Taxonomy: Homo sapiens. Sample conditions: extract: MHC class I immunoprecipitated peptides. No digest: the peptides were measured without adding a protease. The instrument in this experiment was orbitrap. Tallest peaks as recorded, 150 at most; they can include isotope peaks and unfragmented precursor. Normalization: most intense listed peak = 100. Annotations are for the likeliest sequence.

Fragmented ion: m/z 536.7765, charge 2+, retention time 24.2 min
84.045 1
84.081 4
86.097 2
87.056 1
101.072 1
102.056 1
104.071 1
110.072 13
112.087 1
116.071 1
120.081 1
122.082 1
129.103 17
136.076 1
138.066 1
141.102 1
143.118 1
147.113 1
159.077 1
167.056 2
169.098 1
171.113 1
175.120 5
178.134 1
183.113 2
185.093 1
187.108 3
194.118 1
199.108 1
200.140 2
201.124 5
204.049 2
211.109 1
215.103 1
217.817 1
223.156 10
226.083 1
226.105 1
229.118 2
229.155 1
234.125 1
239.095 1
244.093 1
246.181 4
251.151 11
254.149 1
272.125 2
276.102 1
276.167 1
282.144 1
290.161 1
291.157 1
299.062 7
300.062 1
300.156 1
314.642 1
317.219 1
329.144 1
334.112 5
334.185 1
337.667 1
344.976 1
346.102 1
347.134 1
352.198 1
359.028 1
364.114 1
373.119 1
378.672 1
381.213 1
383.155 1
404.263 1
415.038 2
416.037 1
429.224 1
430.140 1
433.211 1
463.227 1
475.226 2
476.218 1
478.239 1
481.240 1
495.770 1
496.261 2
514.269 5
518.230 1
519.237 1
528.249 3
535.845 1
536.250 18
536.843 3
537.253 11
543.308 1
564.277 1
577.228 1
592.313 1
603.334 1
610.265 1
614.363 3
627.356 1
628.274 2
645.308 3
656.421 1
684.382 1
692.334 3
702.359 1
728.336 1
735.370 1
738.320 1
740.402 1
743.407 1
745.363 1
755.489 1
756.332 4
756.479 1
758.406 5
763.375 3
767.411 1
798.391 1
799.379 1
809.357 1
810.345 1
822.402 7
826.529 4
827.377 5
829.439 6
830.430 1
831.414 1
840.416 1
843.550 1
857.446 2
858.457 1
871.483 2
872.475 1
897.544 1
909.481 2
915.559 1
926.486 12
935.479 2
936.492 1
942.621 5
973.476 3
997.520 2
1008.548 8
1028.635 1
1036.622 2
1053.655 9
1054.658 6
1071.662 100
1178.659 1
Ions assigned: y(2)+ 246.181; y(3)+ 317.219; y(5)+ 592.313; y(7)+ 822.402; y(8)+ 935.479; b(2)+ 251.151; b(3)+ 352.198; b(4)+ 481.240; b(5)+ 628.274; b(5)++ 314.642; b(6)+ 756.332; b(6)++ 378.672; b(7)+ 827.377; b(8)++ 478.239; y(2)-NH3+ 229.155; y(7)-CH4SO+ 758.406; y(8)-CH4SO+ 871.483; b(3)-H2O+ 334.185; b(4)-H2O+ 463.227; b(5)-CH4SO+ 564.277; b(5)-H2O+ 610.265; b(6)-CH4SO+ 692.334; b(6)-H2O+ 738.320; b(7)-CH4SO+ 763.375; b(7)-H2O+ 809.357; b(7)-NH3+ 810.345; a(2)+ 223.156; a(6)+ 728.336; a(7)+ 799.379; immonium E-H2O 84.045; immonium K-NH3 84.081; immonium L/I 86.097; immonium Q 101.072; immonium E 102.056; immonium H 110.072
Best hit: HLTEM[Oxidation]QAKV (high, 99%)
Modifications: oxidation on M5; Monoisotopic mass: 1071.5383 Da; Error: +0.2 ppm; Intensity explained: 22%; Backbone bonds with an ion: 8 of 8; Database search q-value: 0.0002; From protein: Leupaxin (LPXN, O60711); Taxon: Homo sapiens; Precursor neutral mass: 1071.538 Da; Order taken from the database: none